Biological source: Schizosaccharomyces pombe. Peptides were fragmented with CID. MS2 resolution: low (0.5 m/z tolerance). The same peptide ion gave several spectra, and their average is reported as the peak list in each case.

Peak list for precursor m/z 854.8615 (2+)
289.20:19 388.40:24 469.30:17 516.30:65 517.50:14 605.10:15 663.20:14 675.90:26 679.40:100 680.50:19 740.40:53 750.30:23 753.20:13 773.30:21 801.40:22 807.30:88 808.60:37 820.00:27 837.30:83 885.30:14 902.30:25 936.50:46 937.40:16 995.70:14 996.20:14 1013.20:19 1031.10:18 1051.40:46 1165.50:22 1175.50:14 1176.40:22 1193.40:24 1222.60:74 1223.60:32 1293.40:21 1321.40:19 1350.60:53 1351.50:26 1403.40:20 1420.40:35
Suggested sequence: NDEGAGNDEGAYQVNR
Conf.: 99%
PTMs: none; Formula: C67H101N23O30; Calculated mass: 1707.7085 Da; Explained intensity: 77%; Cleavages seen: 12 of 15; From protein: Nucleolar protein 9 (nop9, Q92347)
Peak annotations: 289.20 is y2; 388.40 is y3; 516.30 is y4; 679.40 is y5; 750.30 is y6; 807.30 is y7; 936.50 is y8; 1051.40 is y9; 1165.50 is y10; 1222.60 is y11; 1350.60 is y13; 675.90 is y13^2; 740.40 is y14^2; 773.30 is b8; 902.30 is b9; 1193.40 is b12; 1321.40 is b13; 1420.40 is b14; 885.30 is b9-NH3; 1013.20 is b11-NH3; 1175.50 is b12-H2O; 1176.40 is b12-NH3; 1403.40 is b14-NH3; 1293.40 is y12 or a13; 680.50 is y5+i; 937.40 is y8+i; 1223.60 is y11+i; 1351.50 is y13+i